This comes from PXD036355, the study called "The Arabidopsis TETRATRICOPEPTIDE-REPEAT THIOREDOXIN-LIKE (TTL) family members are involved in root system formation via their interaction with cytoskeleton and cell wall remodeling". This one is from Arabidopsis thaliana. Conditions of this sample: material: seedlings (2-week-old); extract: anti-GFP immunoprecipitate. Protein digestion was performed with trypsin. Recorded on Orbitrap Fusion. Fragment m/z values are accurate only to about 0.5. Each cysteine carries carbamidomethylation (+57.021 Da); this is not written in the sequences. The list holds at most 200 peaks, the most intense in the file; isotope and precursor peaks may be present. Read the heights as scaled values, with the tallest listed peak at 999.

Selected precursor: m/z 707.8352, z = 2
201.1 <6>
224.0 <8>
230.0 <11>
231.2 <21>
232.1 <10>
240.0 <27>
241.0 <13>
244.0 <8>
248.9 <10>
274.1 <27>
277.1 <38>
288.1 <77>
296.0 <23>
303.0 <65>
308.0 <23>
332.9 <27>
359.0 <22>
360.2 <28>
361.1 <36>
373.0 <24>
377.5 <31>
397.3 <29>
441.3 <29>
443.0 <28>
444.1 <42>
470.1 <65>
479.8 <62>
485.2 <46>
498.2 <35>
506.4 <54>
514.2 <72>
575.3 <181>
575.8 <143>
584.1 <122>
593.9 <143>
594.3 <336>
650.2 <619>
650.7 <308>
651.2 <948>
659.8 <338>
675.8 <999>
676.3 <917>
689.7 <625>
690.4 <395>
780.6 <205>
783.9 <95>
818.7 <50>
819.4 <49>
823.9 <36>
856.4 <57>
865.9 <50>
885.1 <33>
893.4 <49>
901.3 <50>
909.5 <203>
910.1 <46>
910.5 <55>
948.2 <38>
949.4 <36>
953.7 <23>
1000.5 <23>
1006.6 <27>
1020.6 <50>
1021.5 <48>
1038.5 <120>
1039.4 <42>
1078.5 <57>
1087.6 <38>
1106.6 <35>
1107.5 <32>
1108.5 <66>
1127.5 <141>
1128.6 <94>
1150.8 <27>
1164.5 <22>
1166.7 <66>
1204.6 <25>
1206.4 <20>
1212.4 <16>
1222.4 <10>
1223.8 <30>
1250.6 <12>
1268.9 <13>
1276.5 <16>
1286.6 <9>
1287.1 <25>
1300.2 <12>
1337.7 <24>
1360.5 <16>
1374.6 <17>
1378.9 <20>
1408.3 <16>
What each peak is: y2 (303.0) | y6 (780.6) | y7 (909.5) | y8 (1038.5) | y9 (1166.7) | y9 2+ (584.1) | b4 (506.4) | y8-H2O (1020.6) | b2-H2O (231.2) | b3-NH3 (360.2) | y9-H2O 2+ or y9-NH3 2+ (575.3) | y8 isotope (1039.4)
Sequence: M[Oxidation]TQEEVNTYRK
Reliability: very likely, 90%
Other possibilities: none found
Modifications: oxidation on M1
Formula: C58H95N17O22S
Calculated monoisotopic mass: 1413.6558 Da
Error: +0.0 ppm
Bond coverage: 5 of 10
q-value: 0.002
Precursor neutral mass: 1413.656 Da
Order taken from the database: M1-T2, V6-Y9, R10-K11